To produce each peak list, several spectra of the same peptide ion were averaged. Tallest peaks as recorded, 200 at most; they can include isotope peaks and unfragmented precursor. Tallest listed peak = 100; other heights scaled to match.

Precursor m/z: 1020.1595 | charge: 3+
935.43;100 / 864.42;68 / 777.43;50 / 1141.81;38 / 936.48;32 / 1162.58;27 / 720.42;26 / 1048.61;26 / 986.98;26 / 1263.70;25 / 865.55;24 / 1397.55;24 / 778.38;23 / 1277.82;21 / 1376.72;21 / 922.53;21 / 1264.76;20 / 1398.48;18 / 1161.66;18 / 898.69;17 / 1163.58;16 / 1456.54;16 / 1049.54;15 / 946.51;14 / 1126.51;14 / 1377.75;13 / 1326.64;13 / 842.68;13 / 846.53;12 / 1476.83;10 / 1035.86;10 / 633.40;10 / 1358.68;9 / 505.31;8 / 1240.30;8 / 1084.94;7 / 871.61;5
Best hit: YDDKTDLQFEAAWVITNIASGSQEQTK
Conf.: confident
Close rivals: none close
Modifications: none
Elemental formula: C134H204N34O48
Monoisotopic mass: 3057.4567 Da
What each peak is: 505.31 -> y4, 633.40 -> y5, 720.42 -> y6, 777.43 -> y7, 864.42 -> y8, 935.43 -> y9, 1048.61 -> y10, 1162.58 -> y11, 1263.70 -> y12, 1376.72 -> y13, 1126.51 -> b9, 1326.64 -> b11, 1397.55 -> b12, 898.69 -> b15++, 1141.81 -> b20++, 1277.82 -> b23++, 1456.54 -> b26++, 1358.68 -> y13-H2O, 778.38 -> y7 M+1, 865.55 -> y8 M+1, 936.48 -> y9 M+1, 1049.54 -> y10 M+1, 1163.58 -> y11 M+1, 1264.76 -> y12 M+1, 1377.75 -> y13 M+1, 1398.48 -> b12 M+1

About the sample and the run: The sample derives from Plasmodium falciparum. Peptide fragmentation: CID. MS2 resolution: low (0.5 m/z tolerance).